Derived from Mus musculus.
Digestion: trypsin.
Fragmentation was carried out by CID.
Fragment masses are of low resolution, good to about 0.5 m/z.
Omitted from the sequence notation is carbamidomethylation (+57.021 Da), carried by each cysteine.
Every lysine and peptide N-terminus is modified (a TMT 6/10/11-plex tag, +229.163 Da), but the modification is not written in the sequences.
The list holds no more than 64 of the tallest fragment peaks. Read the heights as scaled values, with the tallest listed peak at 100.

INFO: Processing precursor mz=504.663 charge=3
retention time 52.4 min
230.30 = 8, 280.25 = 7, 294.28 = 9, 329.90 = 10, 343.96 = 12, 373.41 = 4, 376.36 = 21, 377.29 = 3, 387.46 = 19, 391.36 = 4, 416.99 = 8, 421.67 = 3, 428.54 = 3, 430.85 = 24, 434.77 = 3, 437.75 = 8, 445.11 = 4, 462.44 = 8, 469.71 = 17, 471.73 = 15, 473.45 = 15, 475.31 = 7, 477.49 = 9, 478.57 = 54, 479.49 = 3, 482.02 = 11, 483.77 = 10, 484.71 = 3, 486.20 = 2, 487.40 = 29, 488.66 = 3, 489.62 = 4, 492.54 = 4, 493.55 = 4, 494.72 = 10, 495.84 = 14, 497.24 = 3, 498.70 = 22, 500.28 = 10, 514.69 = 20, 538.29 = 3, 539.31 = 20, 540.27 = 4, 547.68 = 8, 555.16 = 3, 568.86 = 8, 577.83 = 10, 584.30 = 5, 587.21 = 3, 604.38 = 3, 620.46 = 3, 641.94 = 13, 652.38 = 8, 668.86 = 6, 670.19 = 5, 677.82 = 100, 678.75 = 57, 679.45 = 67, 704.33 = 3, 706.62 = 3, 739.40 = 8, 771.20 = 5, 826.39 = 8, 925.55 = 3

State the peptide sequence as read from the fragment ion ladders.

Precursor (3+) at m/z 504.663: neutral mass 1510.967 Da.

y ladder (C-terminus first), start = water + proton (19.018):
y1 376.36: +357.34 = K(+229.16)
y2 539.31: +162.95 = Y
y3 652.38: +113.07 = L/I
y4 739.40: +87.02 = S
y5 826.39: +86.99 = S
y6 925.55: +99.16 = V
The gap from the last y ion to the whole peptide (MH+) is 586.42, which corresponds to K(+229.16) with the terminal +229.16

The matching sequence is KVSSIYK, which has a calculated mass of 1510.969 Da. Caveat: nothing in these steps tells L from I.

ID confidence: high, 99%
Fragment ions: 376.36 y1; 539.31 y2; 652.38 y3; 739.40 y4; 826.39 y5; 925.55 y6; 294.28 b1^2+; 343.96 b2^2+; 387.46 b3^2+; 430.85 b4^2+; 487.40 b5^2+; 568.86 b6^2+; 478.57 b5-H2O^2+; 498.70 prec-H2O^3+; 377.29 y1 isotope; 540.27 y2 isotope